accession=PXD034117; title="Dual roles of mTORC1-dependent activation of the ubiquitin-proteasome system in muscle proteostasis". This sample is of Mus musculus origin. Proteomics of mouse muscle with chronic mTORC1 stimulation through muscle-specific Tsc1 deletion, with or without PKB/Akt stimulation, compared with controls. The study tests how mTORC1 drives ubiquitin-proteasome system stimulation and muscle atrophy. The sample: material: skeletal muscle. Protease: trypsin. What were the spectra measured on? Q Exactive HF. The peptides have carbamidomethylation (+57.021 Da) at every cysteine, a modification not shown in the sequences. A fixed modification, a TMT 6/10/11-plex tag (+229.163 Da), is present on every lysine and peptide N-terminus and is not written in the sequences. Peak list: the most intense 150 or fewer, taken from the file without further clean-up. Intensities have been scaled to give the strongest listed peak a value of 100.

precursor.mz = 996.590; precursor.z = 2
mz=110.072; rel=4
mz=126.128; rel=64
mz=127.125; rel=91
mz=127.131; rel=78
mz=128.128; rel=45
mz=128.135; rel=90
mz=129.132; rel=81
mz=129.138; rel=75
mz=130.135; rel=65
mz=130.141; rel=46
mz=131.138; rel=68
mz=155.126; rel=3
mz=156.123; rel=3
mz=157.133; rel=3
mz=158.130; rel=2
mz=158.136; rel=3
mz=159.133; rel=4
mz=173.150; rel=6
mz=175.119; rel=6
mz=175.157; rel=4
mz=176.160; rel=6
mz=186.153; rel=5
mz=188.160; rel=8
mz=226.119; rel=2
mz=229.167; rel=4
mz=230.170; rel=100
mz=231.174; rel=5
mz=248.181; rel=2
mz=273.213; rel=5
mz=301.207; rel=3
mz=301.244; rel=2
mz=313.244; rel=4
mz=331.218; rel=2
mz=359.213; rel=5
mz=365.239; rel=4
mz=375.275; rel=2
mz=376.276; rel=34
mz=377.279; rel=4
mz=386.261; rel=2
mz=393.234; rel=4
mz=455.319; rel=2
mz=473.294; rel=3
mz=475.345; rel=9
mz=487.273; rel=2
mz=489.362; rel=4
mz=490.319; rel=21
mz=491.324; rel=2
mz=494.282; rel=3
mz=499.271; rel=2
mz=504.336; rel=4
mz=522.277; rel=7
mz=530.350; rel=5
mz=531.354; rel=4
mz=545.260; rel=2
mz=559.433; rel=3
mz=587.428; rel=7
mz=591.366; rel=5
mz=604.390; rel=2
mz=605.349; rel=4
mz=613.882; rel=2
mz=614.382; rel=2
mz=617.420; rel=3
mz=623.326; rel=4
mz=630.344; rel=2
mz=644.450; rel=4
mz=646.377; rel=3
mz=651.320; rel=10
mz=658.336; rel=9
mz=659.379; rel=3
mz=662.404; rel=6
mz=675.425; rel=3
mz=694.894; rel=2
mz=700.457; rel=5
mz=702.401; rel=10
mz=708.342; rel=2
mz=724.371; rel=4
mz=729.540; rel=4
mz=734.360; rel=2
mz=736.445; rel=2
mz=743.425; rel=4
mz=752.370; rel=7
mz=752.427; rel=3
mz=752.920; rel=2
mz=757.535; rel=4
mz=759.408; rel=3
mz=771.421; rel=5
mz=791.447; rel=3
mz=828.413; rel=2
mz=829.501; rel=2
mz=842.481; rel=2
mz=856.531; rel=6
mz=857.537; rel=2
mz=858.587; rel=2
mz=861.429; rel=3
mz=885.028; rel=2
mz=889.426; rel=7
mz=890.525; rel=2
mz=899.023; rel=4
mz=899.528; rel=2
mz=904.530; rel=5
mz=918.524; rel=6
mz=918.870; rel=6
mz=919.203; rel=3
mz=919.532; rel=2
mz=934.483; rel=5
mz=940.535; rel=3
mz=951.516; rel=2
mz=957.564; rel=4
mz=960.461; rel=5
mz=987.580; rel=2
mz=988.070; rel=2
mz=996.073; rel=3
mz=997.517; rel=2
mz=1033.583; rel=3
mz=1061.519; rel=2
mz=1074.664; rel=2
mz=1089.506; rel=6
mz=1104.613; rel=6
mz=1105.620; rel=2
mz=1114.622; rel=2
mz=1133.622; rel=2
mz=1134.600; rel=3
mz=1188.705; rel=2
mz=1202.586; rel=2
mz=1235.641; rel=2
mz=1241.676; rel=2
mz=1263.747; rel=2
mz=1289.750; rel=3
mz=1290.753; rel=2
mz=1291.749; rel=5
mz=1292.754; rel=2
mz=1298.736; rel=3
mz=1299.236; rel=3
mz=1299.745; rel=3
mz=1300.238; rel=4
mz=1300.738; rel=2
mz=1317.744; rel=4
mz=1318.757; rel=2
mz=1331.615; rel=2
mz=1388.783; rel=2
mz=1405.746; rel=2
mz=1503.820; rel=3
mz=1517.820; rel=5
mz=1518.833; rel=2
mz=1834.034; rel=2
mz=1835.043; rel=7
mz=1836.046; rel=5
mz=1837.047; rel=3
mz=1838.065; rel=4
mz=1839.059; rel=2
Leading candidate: KGITSENEAEVK (firm, 99%)
Modifications: only the fixed ones
Formula: C78[13C]12H153N18[15N]3O28
Intensity explained: 70%
Bonds covered: 10 of 11
Protein match: Wolframin (Wfs1, P56695)
Residues: 154-165
Protein's organism: Mus musculus
Precursor neutral mass: 1991.165 Da
Marked peaks:
230.170 cleaved tag
127.125 reporter ion
128.135 reporter ion
129.132 reporter ion
127.131 reporter ion
129.138 reporter ion
131.138 reporter ion
130.135 reporter ion
126.128 reporter ion
130.141 reporter ion
128.128 reporter ion
376.276 y_1
475.345 y_2
587.428 b_1
918.524 y_6
231.174 cleaved tag iso1
1517.820 b_10
644.450 b_2
1317.744 b_8
757.535 b_3
377.279 y_1 iso1
729.540 a_3
675.425 y_4
559.433 a_1
1134.600 y_8
759.408 b_10 2+
1289.750 a_8
659.379 b_8 2+
1388.783 b_9
604.390 y_3
694.894 b_9 2+
1405.746 y_11
1074.664 b_6
919.532 y_6 iso1
1235.641 y_9
987.580 precursor-H2O 2+
1188.705 b_7
1518.833 b_10 iso1
858.587 b_4
1290.753 a_8 iso1
1318.757 b_8 iso1
Apparently also in the isolation window: YEETHAELEASQK (2+), giving y_2 504.336, b_2 522.277, y_3 591.366, b_3 651.320, y_4 662.404, b_4 752.370, y_5 791.447, b_5 889.426, y_6 904.530, b_6 960.461, b_7 1089.506, y_8 1104.613, b_8 1202.586, y_9 1241.676